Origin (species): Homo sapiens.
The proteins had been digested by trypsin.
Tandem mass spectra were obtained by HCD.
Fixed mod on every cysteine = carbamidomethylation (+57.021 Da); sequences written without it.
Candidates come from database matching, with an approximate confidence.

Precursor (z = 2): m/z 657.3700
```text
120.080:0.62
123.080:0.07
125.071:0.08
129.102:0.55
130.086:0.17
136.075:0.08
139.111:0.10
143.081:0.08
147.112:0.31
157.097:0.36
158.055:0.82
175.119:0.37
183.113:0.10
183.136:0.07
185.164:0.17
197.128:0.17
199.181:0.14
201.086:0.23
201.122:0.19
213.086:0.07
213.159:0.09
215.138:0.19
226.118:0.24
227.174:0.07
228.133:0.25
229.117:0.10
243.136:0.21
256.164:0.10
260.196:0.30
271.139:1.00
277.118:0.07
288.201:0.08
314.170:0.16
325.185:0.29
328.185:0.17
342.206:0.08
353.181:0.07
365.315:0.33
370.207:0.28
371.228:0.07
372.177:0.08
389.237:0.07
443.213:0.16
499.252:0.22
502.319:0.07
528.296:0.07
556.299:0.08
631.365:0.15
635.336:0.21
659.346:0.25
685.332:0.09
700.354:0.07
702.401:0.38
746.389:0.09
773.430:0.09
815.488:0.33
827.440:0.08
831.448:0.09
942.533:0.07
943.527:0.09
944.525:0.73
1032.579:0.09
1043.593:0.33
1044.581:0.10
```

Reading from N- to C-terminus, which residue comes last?
Lysine, K.

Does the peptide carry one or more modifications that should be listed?
Yes, this peptide carries carbamylation on the N-terminus.

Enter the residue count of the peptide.
The peptide has 11 residues.

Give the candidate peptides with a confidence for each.
[Carbamyl]-NLVELAELELK [fairly confident]

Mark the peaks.
129.102 [y1-H2O] | 130.086 [y1-NH3] | 147.112 [y1] | 158.055 [b1] | 185.164 [internal LV-CO] | 201.086 [internal AE] | 201.122 [internal VE-CO] | 213.159 [internal LV] | 229.117 [internal VE] | 260.196 [y2] | 271.139 [b2] | 314.170 [internal ELA] | 353.181 [b3-NH3] | 370.207 [b3] | 371.228 [y3-H2O] | 372.177 [internal ELE] | 389.237 [y3] | 443.213 [internal ELAE] | 499.252 [b4] | 502.319 [y4] | 631.365 [y5] | 702.401 [y6] | 815.488 [y7] | 944.525 [y8] | 1043.593 [y9]

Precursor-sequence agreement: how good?
Error in ppm: +1.2 (calculated m/z 657.3692).

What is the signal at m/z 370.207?
The identity of the m/z 370.207 peak is b3: the first 3 residues (NLV), charge 1+.

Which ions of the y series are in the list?
y1, y2, y3, y4, y5, y6, y7, y8 and y9.